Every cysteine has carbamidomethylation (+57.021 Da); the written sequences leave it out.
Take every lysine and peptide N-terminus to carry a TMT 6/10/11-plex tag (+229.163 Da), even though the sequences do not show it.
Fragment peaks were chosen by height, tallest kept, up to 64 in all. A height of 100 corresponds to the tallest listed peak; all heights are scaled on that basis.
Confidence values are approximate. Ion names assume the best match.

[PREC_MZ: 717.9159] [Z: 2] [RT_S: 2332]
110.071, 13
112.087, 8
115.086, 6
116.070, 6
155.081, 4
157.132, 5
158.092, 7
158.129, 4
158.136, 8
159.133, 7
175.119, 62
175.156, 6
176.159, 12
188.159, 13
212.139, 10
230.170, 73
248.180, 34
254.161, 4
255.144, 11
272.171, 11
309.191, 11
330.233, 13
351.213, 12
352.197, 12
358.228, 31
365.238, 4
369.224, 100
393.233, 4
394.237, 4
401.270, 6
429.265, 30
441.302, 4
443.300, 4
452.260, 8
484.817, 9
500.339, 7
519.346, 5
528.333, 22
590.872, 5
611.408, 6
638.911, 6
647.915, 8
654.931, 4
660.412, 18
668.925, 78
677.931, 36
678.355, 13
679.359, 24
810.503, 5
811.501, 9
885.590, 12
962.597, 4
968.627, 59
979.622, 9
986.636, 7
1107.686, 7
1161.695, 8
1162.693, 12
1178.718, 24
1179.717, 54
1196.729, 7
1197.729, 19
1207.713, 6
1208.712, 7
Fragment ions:
175.119 y1
272.171 y2
369.224 y3
358.228 b1
429.265 b2
528.333 b3
885.590 b4
443.300 b4(2+)
158.092 y1-17
254.161 y2-18
255.144 y2-17
351.213 y3-18
352.197 y3-17
452.260 y4-98
979.622 y7-98
968.627 b5-98
484.817 b5-98(2+)
330.233 a1
401.270 a2
500.339 a3
668.925 precursor-98(2+)
112.087 R-17 immonium
230.170 intact tag
Peptide: QAVKT[+79.9663]PPR
Conf.: secure, 99%
Lower-ranked matches: n/a
Precursor error: +0.8 ppm | Taxon: Homo sapiens | Order not shown by the fragments: none

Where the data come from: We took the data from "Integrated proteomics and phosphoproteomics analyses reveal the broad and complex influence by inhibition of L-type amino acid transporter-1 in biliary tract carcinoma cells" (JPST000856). The sample was obtained from Homo sapiens. Four biliary tract cancer cell lines were treated with the LAT1-specific inhibitor JPH203 to examine changes in protein expression and phosphorylation signalling. Treated and control samples of each cell line were labelled with tandem mass tags and analysed as whole proteome and as IMAC-enriched phosphoproteome, each labelled set split into several fractions. Sample details: strain: KKU-100; material: biliary tract cancer cells; extract: IMAC phosphopeptide enrichment. The digest was prepared with trypsin. Spectra were acquired on Q Exactive.